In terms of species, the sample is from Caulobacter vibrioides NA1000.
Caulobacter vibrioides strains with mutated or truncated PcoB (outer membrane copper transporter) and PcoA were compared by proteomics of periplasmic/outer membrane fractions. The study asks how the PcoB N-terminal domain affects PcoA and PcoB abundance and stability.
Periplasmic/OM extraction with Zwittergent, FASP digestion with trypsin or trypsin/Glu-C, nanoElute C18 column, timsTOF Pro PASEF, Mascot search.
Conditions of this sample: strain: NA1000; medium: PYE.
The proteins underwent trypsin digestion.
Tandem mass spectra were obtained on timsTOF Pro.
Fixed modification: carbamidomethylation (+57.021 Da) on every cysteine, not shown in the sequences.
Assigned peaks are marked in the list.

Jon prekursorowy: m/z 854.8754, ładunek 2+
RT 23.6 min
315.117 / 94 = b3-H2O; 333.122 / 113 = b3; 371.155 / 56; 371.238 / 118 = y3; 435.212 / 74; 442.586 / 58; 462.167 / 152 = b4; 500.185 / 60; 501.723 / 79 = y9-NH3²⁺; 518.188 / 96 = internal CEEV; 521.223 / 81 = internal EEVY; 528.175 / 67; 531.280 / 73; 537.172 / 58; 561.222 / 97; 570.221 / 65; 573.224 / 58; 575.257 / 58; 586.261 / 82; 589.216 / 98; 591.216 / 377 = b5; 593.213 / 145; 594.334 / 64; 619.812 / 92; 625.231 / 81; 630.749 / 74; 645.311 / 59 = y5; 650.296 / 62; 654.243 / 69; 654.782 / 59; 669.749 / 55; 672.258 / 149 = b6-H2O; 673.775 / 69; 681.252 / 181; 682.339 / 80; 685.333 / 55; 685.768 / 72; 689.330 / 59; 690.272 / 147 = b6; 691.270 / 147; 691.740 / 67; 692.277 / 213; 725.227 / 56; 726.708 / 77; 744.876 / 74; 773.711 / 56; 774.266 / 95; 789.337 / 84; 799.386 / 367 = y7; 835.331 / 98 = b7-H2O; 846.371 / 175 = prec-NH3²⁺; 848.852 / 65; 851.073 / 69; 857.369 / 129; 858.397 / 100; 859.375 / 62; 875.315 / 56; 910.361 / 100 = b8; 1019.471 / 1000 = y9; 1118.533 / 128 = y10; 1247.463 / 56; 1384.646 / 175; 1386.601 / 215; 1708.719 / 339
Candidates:
* ATCEEVYGPGNCVPR (99%)
Modified residues: only the fixed ones
Molecular formula: C70H109N21O25S2
Calculated mass: 1707.7345 Da
Precursor error: +1.0 ppm
Matched intensity: 44%
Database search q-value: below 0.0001
From protein: Conserved hypothetical membrane protein (CCNA_02451, A0A0H3CAP1)
Observed mass: 1707.736 Da
Order not fixed by the main ion series: A1-C3, Y7-G8, P9-G10, N11-C12, V13-R15